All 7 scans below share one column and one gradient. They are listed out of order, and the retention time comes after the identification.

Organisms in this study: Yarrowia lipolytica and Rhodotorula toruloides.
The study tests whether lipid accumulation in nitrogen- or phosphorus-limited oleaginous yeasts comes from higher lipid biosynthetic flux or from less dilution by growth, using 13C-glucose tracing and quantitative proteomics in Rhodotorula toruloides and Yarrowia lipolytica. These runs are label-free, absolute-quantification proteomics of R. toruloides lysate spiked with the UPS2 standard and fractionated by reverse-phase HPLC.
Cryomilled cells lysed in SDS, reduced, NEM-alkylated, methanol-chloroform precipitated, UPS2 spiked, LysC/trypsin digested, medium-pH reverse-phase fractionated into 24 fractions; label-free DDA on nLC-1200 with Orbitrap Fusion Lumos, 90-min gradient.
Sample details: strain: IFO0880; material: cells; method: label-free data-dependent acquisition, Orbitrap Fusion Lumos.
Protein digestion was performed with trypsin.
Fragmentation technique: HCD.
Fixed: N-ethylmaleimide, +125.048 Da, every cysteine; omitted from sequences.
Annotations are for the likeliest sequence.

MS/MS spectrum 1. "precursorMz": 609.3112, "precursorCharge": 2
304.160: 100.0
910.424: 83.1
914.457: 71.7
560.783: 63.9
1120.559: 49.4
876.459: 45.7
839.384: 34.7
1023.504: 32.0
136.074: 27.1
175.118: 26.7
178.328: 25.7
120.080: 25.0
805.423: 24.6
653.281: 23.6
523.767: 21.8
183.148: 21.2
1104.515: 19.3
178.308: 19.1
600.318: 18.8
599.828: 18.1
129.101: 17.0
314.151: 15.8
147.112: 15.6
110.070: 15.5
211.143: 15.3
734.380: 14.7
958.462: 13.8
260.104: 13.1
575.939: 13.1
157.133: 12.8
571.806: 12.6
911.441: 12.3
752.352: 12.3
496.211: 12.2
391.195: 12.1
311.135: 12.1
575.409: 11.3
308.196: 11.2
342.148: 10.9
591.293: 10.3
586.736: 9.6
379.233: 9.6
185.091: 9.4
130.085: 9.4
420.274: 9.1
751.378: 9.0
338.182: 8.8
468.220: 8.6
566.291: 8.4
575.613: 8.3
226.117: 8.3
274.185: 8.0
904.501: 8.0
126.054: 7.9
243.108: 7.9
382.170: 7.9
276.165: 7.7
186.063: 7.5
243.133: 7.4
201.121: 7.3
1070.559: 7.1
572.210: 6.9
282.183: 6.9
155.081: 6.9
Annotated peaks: 175.118 -> y1, 304.160 -> y2, 653.281 -> y5, 752.352 -> y6, 839.384 -> y7, 910.424 -> y8, 1023.504 -> y9, 1120.559 -> y10, 560.783 -> y10++, 308.196 -> b3, 379.233 -> b4, 914.457 -> b9, 183.148 -> internal PI-CO, 211.143 -> internal PI, 282.183 -> internal PIA, 120.080 -> immonium F
Match: PPIASVFSDER
P(correct): 0.99
Recorded at 54.7 min

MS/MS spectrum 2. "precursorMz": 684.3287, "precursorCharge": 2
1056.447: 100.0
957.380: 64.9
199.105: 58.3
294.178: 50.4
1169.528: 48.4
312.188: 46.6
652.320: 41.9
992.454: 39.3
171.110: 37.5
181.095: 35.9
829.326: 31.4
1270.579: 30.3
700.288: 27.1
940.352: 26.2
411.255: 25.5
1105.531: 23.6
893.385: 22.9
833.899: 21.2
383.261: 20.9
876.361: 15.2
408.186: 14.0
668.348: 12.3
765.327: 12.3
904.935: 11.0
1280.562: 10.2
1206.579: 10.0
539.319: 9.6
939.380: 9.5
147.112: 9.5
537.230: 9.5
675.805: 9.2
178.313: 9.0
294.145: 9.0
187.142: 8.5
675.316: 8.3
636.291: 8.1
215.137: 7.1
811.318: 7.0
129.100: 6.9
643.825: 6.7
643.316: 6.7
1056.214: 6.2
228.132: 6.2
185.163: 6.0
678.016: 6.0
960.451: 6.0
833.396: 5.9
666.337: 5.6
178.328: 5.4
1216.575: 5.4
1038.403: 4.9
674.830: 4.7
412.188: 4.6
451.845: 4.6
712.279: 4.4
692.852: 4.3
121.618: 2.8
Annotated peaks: 147.112 -> y1, 294.145 -> y2, 408.186 -> y3, 537.230 -> y4, 700.288 -> y5, 829.326 -> y6, 957.380 -> y7, 1056.447 -> y8, 1169.528 -> y9, 1270.579 -> y10, 199.105 -> b2, 312.188 -> b3, 411.255 -> b4, 539.319 -> b5, 668.348 -> b6, 960.451 -> b8, 129.100 -> y1-H2O, 636.291 -> y5-CH4SO, 765.327 -> y6-CH4SO, 811.318 -> y6-H2O, 893.385 -> y7-CH4SO, 939.380 -> y7-H2O, 940.352 -> y7-NH3, 992.454 -> y8-CH4SO, 1105.531 -> y9-CH4SO, 1206.579 -> y10-CH4SO, 181.095 -> b2-H2O, 294.178 -> b3-H2O, 171.110 -> a2, 383.261 -> a4, 652.320 -> precursor-CH4SO++, 675.316 -> precursor-H2O++, 675.805 -> precursor-NH3++, 187.142 -> internal TI-CO, 215.137 -> internal TI, 228.132 -> internal VQ
Match: PTIVQEYENM(ox)K
P(correct): 0.99
Recorded at 41.0 min

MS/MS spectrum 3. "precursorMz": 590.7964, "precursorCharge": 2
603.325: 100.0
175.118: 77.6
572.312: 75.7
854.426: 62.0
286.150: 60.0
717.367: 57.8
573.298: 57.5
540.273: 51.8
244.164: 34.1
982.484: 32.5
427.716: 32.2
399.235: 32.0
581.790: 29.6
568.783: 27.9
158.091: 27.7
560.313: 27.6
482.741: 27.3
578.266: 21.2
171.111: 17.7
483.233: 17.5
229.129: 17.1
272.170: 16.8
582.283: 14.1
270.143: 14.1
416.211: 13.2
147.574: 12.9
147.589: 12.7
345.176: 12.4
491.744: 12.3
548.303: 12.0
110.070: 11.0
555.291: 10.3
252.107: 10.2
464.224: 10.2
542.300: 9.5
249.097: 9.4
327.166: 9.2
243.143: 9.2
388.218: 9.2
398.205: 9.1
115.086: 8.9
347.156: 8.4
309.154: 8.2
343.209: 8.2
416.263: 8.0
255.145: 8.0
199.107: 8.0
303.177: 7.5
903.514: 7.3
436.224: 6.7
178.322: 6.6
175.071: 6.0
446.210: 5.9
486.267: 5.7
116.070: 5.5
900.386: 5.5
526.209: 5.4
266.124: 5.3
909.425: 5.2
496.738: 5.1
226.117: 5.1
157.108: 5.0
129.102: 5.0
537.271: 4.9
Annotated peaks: 175.118 -> y1, 272.170 -> y2, 343.209 -> y3, 603.325 -> y5, 717.367 -> y6, 854.426 -> y7, 427.716 -> y7++, 982.484 -> y8, 491.744 -> y8++, 540.273 -> y9++, 199.107 -> b2, 327.166 -> b3, 464.224 -> b4, 578.266 -> b5, 909.425 -> b8, 157.108 -> y1-H2O, 158.091 -> y1-NH3, 255.145 -> y2-NH3, 483.233 -> y8-NH3++, 309.154 -> b3-H2O, 446.210 -> b4-H2O, 171.111 -> a2, 581.790 -> precursor-H2O++, 582.283 -> precursor-NH3++, 226.117 -> internal PQ, 252.107 -> internal HN, 266.124 -> internal QH, 110.070 -> immonium H
Match: TPQHNPYAPR
P(correct): 0.99
Recorded at 23.4 min

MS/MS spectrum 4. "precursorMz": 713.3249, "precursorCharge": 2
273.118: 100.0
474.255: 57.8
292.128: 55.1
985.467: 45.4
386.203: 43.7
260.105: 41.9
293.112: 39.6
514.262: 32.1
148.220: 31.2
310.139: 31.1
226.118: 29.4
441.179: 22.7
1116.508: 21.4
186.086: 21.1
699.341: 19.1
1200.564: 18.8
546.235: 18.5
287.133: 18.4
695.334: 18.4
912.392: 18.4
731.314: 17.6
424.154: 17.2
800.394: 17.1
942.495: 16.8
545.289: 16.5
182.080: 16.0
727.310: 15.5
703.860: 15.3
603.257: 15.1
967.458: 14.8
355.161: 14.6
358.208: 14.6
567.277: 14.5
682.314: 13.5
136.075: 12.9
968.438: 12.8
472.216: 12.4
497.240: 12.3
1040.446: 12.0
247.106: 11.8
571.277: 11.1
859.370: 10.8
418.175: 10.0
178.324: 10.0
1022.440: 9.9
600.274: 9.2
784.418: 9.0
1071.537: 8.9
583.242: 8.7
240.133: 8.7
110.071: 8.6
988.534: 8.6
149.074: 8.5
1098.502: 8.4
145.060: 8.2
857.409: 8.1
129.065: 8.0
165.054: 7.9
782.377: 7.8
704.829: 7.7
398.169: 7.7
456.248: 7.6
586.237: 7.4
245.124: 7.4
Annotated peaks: 182.080 -> y1, 310.139 -> y2, 441.179 -> y3, 727.310 -> y6, 912.392 -> y8, 1040.446 -> y9, 145.060 -> b2, 273.118 -> b3, 386.203 -> b4, 514.262 -> b5, 571.277 -> b6, 699.341 -> b7, 800.394 -> b8, 857.409 -> b9, 985.467 -> b10, 1116.508 -> b11, 292.128 -> y2-H2O, 293.112 -> y2-NH3, 424.154 -> y3-NH3, 1022.440 -> y9-H2O, 497.240 -> b5-NH3, 682.314 -> b7-NH3, 782.377 -> b8-H2O, 967.458 -> b10-H2O, 968.438 -> b10-NH3, 1098.502 -> b11-H2O, 245.124 -> a3, 358.208 -> a4, 186.086 -> internal GQ, 260.105 -> internal QM, 287.133 -> internal GQT, 418.175 -> internal TGQM, 136.075 -> immonium Y
Match: SGQIQGQTGQMQY
P(correct): 0.99
Recorded at 37.6 min

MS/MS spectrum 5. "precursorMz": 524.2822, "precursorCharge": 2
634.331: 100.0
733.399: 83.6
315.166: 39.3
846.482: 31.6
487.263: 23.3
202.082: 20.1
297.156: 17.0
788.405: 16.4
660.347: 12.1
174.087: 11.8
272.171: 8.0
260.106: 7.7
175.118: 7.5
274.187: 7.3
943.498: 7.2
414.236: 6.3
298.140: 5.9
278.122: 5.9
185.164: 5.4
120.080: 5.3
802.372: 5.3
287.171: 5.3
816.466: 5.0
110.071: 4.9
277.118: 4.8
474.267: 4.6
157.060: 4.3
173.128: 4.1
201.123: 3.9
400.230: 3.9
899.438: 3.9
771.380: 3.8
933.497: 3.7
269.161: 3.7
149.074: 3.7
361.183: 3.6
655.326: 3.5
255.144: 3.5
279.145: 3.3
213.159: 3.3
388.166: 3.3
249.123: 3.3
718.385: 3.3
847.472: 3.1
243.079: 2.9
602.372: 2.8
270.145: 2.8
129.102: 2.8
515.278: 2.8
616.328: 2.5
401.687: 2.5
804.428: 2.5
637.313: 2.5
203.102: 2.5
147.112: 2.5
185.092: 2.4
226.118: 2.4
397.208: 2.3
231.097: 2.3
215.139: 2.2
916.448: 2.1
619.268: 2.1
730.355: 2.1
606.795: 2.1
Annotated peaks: 175.118 -> y1, 272.171 -> y2, 400.230 -> y3, 487.263 -> y4, 634.331 -> y5, 733.399 -> y6, 846.482 -> y7, 202.082 -> b2, 315.166 -> b3, 414.236 -> b4, 255.144 -> y2-NH3, 297.156 -> b3-H2O, 298.140 -> b3-NH3, 397.208 -> b4-NH3, 174.087 -> a2, 287.171 -> a3, 515.278 -> precursor-H2O++, 173.128 -> internal SL-CO, 185.164 -> internal LV-CO, 201.123 -> internal SL, 213.159 -> internal LV, 226.118 -> internal QP, 120.080 -> immonium F
Match: NSLVFSQPR
P(correct): 0.99
Recorded at 42.0 min

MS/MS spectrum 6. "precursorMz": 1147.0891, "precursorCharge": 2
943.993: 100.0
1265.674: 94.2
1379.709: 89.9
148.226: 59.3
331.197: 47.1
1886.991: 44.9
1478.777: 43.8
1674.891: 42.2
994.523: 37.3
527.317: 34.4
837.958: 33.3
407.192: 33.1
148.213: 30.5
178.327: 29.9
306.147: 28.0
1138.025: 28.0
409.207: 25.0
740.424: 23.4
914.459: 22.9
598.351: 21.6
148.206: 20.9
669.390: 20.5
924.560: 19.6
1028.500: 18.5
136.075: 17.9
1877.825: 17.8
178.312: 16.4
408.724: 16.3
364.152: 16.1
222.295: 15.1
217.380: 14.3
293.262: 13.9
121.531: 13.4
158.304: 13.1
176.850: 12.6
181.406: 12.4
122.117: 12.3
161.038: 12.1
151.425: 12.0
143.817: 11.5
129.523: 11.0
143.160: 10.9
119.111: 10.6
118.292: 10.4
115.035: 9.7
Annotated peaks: 331.197 -> y3, 527.317 -> y5, 598.351 -> y6, 669.390 -> y7, 740.424 -> y8, 924.560 -> y10, 1265.674 -> y13, 1379.709 -> y14, 1478.777 -> y15, 1674.891 -> y17, 837.958 -> y17++, 1886.991 -> y19, 943.993 -> y19++, 994.523 -> y20++, 306.147 -> b3, 407.192 -> b4, 914.459 -> b9, 1028.500 -> b10, 409.207 -> internal PDPV, 136.075 -> immonium Y
Match: AAYTPDPVVNPEDLAAAAPVPSK
P(correct): 0.99
Recorded at 74.5 min

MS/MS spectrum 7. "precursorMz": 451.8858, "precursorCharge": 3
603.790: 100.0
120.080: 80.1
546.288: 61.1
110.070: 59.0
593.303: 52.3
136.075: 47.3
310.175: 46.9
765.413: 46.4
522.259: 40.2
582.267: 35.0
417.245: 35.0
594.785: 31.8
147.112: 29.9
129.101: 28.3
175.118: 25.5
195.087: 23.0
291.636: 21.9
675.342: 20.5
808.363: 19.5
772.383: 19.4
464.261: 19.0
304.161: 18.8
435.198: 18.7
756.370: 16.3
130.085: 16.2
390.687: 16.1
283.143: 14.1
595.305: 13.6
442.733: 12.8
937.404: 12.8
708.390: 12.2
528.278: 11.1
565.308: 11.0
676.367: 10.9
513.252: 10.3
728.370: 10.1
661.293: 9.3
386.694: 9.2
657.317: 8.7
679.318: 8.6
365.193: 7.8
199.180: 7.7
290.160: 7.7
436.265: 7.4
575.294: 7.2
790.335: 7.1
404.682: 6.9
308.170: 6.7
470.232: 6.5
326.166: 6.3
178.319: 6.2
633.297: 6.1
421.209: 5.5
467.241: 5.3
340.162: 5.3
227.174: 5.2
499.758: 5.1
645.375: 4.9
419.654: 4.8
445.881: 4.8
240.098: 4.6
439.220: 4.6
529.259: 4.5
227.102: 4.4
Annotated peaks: 175.118 -> y1, 304.161 -> y2, 417.245 -> y3, 546.288 -> y4, 772.383 -> y6, 386.694 -> y6++, 522.259 -> y8++, 603.790 -> y9++, 467.241 -> b3, 582.267 -> b4, 291.636 -> b4++, 679.318 -> b5, 340.162 -> b5++, 808.363 -> b6, 404.682 -> b6++, 937.404 -> b7, 528.278 -> y4-H2O, 529.259 -> y4-NH3, 657.317 -> y5-H2O, 435.198 -> y7-H2O++, 513.252 -> y8-H2O++, 594.785 -> y9-H2O++, 283.143 -> a2, 445.881 -> precursor-H2O+++, 227.102 -> internal PE, 120.080 -> immonium F, 136.075 -> immonium Y
Match: FYRDPEEIER
P(correct): 0.99
Recorded at 34.0 min